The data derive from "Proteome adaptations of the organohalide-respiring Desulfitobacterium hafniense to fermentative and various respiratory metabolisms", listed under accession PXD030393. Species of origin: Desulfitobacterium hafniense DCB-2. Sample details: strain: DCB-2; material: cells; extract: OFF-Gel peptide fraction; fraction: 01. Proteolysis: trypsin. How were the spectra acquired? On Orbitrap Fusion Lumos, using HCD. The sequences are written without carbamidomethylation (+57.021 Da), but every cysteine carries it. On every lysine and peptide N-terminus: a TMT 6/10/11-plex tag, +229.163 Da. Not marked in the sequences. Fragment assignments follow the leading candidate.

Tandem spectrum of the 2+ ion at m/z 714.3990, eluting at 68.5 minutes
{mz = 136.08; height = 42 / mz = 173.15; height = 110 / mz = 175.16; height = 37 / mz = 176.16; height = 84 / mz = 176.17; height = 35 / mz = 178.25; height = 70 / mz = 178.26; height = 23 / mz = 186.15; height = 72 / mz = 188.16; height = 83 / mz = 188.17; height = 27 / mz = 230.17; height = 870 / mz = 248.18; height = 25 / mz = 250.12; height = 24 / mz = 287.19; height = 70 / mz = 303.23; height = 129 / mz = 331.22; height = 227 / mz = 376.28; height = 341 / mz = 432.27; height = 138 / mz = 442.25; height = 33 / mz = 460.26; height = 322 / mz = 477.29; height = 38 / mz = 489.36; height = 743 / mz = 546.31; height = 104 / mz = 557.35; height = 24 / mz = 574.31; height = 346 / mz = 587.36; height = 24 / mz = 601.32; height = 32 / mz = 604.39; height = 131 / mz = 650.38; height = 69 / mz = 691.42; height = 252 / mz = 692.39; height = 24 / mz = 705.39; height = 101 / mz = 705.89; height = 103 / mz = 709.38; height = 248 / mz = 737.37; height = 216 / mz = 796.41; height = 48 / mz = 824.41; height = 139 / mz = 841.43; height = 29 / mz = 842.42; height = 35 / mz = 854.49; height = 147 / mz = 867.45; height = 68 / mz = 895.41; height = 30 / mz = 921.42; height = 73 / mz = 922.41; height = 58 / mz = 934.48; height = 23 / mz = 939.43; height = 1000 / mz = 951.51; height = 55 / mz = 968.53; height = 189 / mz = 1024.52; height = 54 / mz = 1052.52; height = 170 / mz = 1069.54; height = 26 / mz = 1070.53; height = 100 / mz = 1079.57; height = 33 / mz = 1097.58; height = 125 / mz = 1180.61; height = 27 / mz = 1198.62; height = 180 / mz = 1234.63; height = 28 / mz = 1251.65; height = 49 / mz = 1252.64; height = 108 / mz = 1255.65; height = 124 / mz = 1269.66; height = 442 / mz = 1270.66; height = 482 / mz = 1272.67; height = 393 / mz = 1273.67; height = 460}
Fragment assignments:
  376.28 y1
  489.36 y2
  604.39 y3
  691.42 y4
  854.49 y5
  968.53 y6
  1097.58 y7
  331.22 b1
  460.26 b2
  574.31 b3
  737.37 b4
  824.41 b5
  939.43 b6
  1052.52 b7
  587.36 y3-NH3
  951.51 y6-NH3
  1079.57 y7-H2O
  442.25 b2-H2O
  921.42 b6-H2O
  922.41 b6-NH3
  303.23 a1
  432.27 a2
  546.31 a3
  709.38 a4
  796.41 a5
  1024.52 a7
  705.39 precursor-H2O++
  705.89 precursor-NH3++
  136.08 imm. Y
  230.17 intact tag
Potential peptides:
- TENYSDLK: near certain, 99%
Elemental formula: C57[13C]8H104N12[15N]2O21
Monoisotopic mass: 1426.7710 Da
Bonds covered: 7 of 7
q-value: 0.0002
Protein's organism: Desulfitobacterium hafniense
Neutral mass: 1426.783 Da